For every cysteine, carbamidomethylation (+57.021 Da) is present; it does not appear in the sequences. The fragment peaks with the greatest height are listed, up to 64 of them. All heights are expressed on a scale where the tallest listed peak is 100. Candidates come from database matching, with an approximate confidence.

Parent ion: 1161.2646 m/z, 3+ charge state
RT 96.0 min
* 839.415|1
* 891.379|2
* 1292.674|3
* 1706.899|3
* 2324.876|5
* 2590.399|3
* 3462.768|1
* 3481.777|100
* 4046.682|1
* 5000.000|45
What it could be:
1. FCDAFHIPIITFVDVPGFLPGTAQEHNGIIR | tentative
Observed mass: 3480.772 Da
Fragment assignments:
891.379: b7
1292.674: y12
1706.899: y16
3481.777: precursor

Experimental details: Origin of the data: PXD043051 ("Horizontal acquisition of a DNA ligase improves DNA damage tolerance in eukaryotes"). Sample: Adineta vaga. Experimental condition: material: whole animal soluble protein extract. For digestion, trypsin was used. What were the spectra measured on? timsTOF Pro.